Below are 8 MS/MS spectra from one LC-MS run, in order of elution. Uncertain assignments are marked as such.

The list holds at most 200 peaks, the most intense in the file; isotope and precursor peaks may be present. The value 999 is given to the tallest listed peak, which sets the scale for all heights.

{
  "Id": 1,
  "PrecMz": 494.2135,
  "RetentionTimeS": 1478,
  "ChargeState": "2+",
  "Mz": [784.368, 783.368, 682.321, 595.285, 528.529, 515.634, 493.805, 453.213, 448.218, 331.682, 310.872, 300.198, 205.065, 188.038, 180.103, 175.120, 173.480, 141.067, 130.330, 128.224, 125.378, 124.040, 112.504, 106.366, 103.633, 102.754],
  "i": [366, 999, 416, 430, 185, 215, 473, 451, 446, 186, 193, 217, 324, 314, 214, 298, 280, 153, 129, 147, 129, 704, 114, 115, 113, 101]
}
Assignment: GM(+15.99)TSFGSQ(+0.98)R 95%
Theoretical neutral mass: 986.4127 Da
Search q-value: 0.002
Assigned peaks:
ion	m/z
y1	175.120
y4	448.218
y5	595.285
y6	682.321
y7	783.368
b2	205.065
b2-CH4SO	141.067
y7 13C	784.368

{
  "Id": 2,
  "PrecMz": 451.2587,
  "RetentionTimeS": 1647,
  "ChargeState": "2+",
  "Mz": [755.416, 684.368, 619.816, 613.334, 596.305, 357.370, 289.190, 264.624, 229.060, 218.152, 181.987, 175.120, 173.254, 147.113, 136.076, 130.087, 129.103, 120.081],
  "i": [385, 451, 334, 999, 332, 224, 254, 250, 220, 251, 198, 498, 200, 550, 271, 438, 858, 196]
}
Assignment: N(+0.98)KVQAAAAK 35%; else RLDLDAAK 20%; else NKVQ(+0.98)AAAAK 20%
Assigned peaks, taking the likeliest candidate:
ion	m/z
y1	147.113
y2	218.152
y3	289.190
b6	613.334
b7	684.368
b8	755.416
y1-H2O	129.103
y1-NH3	130.087
b6-NH3	596.305

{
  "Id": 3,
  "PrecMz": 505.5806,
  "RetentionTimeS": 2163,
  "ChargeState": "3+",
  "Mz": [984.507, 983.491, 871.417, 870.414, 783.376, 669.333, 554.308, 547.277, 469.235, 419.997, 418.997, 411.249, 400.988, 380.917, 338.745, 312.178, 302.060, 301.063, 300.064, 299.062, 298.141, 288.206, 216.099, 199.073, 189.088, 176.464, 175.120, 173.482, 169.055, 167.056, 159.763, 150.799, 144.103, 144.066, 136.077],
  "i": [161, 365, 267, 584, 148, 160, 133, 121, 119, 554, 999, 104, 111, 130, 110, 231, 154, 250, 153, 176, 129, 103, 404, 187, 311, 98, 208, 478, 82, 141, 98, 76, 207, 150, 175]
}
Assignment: DTVSQLSNDEIHR isolated at M+1 99%
Theoretical neutral mass: 1512.7168 Da
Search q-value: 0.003
Assigned peaks:
ion	m/z
y1	175.120
y2	312.178
y4	554.308
y5	669.333
y6	783.376
y7	870.414
y8	983.491
y9-H2O(2+)	547.277
b2-H2O	199.073
b3-H2O	298.141
a2	189.088
y7 13C	871.417

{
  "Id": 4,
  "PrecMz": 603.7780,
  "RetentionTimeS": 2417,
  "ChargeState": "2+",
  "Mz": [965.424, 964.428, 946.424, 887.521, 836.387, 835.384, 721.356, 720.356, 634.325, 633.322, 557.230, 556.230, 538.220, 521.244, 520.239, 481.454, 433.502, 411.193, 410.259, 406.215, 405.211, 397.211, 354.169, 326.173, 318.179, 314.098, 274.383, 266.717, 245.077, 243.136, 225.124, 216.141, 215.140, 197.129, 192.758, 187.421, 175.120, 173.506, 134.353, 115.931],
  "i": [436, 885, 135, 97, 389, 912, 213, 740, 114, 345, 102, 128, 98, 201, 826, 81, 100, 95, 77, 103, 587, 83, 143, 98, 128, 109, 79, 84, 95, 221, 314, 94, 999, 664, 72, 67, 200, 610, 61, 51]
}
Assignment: ELEDSLDSE(+14.02)R 90%
Theoretical neutral mass: 1205.5412 Da
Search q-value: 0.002
Assigned peaks:
ion	m/z
y1	175.120
y2	318.179
y3	405.211
y4	520.239
y5	633.322
y6	720.356
y7	835.384
y8	964.428
b2	243.136
y8-H2O	946.424
b2-H2O	225.124
b3-H2O	354.169
b5-H2O	556.230
a2	215.140
internal-ED	245.077
a2 13C	216.141
y3 13C	406.215
y4 13C	521.244
y5 13C	634.325
y6 13C	721.356
y7 13C	836.387
y8 13C	965.424

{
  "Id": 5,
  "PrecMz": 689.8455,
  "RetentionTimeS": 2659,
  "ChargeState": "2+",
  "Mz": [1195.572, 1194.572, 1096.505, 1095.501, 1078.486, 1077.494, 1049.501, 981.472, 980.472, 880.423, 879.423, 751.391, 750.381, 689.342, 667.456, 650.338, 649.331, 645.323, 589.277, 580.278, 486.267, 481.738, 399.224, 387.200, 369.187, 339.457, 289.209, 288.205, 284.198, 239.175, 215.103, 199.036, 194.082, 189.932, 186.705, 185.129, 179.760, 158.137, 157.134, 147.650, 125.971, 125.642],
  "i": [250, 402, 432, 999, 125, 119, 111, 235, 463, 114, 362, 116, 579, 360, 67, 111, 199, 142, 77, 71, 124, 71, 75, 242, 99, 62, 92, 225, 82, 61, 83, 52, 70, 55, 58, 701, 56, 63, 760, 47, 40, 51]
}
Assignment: ALVDTETYVS(+27.99)PR 85%
Theoretical neutral mass: 1377.6776 Da
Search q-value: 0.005
Assigned peaks:
ion	m/z
y3	387.200
y4	486.267
y5	649.331
y6	750.381
y7	879.423
y8	980.472
y9	1095.501
y10	1194.572
b2	185.129
b3	284.198
b4	399.224
y3-H2O	369.187
y8-H2O(2+)	481.738
y9-H2O	1077.494
y10-NH3(2+)	589.277
y11-H2O(2+)	645.323
a2	157.134
internal-VD	215.103
a2 13C	158.137
y5 13C	650.338
y6 13C	751.391
y7 13C	880.423
y8 13C	981.472
y9 13C	1096.505
y10 13C	1195.572

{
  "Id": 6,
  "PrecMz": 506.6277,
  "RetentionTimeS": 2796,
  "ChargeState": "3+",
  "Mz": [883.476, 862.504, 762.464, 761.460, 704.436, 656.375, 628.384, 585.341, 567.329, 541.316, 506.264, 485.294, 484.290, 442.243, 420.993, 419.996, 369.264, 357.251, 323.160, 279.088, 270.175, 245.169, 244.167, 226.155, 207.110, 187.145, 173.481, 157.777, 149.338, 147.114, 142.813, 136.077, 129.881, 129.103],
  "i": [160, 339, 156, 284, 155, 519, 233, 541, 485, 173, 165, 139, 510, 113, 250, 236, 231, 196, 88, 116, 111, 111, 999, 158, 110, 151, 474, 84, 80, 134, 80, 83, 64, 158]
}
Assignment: RVIN(+0.98)TATGSFLLPK 99%
Theoretical neutral mass: 1516.8613 Da
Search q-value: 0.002
Assigned peaks:
ion	m/z
y1	147.114
y2	244.167
y3	357.251
y6	704.436
y7	761.460
y8	862.504
b3	369.264
b4	484.290
b5	585.341
b6	656.375
y1-H2O	129.103
y2-H2O	226.155
b5-H2O	567.329
a6	628.384
y2 13C	245.169
b4 13C	485.294
y7 13C	762.464

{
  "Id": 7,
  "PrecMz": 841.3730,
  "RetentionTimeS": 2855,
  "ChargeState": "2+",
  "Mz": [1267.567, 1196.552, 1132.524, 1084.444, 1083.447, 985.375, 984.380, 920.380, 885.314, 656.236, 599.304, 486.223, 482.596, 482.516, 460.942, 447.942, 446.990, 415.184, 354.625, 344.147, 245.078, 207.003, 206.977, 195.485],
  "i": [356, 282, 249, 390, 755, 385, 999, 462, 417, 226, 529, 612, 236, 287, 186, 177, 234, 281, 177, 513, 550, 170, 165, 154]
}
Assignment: DEVAALVVDNGSGM(+15.99)C(+58.01)K 99%
Theoretical neutral mass: 1680.7335 Da
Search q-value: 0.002
Assigned peaks:
ion	m/z
y6	656.236
y8	885.314
y9	984.380
y10	1083.447
y11	1196.552
y12	1267.567
b2	245.078
b3	344.147
b4	415.184
b5	486.223
b6	599.304
y9-CH4SO	920.380
y9 13C	985.375
y10 13C	1084.444

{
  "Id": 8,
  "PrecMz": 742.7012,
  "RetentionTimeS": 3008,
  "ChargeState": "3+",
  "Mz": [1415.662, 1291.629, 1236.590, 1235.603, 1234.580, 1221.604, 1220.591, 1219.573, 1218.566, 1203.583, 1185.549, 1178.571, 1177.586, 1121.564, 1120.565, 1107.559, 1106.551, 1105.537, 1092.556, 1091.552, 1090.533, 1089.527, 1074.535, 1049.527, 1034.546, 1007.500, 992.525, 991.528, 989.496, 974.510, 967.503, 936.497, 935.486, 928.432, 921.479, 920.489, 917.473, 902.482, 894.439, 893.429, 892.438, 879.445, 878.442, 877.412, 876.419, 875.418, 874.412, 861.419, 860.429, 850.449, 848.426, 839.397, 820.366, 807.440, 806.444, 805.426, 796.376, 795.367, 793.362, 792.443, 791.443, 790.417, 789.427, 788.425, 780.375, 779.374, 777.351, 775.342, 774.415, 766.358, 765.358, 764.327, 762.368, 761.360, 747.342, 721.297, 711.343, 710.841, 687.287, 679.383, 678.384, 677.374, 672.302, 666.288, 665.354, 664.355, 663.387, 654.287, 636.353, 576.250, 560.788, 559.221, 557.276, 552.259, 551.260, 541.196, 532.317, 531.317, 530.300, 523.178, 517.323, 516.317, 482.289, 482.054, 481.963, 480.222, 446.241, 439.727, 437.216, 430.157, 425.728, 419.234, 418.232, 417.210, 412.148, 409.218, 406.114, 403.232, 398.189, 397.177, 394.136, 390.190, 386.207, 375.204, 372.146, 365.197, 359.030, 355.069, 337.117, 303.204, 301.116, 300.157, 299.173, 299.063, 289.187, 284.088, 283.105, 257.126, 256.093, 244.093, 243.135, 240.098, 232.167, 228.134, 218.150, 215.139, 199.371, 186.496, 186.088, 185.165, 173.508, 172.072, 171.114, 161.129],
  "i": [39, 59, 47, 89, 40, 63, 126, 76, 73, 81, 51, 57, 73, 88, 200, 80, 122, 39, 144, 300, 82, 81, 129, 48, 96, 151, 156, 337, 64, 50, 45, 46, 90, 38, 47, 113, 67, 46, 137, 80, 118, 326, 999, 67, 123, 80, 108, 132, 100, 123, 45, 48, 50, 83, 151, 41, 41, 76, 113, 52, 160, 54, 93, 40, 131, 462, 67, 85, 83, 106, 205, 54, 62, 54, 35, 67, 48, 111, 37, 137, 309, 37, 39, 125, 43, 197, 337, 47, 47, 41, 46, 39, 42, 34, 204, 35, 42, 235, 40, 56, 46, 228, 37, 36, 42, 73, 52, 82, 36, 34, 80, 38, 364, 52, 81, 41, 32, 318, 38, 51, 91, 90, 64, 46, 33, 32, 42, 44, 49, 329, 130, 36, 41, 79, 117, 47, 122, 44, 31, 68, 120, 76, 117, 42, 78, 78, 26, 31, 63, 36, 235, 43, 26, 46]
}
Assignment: unknown

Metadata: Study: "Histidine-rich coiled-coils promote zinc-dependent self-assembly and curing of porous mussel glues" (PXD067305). The sample derives from Mytilus edulis. Digestion protease: trypsin. Recorded on Orbitrap Fusion.